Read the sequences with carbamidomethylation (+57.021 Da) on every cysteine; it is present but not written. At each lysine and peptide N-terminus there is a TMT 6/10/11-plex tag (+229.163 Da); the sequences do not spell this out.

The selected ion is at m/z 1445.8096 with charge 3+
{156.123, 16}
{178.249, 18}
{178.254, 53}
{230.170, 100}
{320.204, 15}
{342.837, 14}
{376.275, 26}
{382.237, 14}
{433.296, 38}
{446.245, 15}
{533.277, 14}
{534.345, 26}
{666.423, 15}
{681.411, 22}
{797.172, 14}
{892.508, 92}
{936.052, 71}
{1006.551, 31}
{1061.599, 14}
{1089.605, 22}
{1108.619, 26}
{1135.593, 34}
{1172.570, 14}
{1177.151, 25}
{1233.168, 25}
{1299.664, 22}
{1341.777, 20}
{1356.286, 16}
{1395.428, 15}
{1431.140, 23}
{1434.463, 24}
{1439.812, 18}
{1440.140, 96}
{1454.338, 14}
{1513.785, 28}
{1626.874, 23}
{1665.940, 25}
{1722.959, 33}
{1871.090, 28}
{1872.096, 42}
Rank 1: TDSLSSLRPIKVDSQEHKITLYENPNFTGK selected as M+1 [60%]; TDSLSSLRPIKVDSQ(+0.98)EHKITLYENPNFTGK [25%]
A deamidated peptide is hard to tell from a heavier isotope of the unmodified one.
Protein match: Beta-crystallin B2 (CRYBB2, P02522); Species: Bos taurus
Peak assignments, assuming the first:
mz,ion
230.170,cleaved tag
1440.140,precursor-NH3³⁺ 13C
892.508,y6
936.052,b13²⁺
1872.096,b13 13C
433.296,y2
1135.593,y8
1006.551,y7
1871.090,b13
376.275,y1
534.345,y3
681.411,y4
1089.605,b8
1439.812,precursor-NH3³⁺
446.245,b2
533.277,b3

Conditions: The study's record names Homo sapiens and Bos taurus. Sample conditions: material: eye lens; extract: tryptic peptides, high-pH reversed-phase fraction; fraction: 4. The peptides come from proteins digested with trypsin. Acquisition details: instrument Orbitrap Fusion Lumos, fragmentation HCD.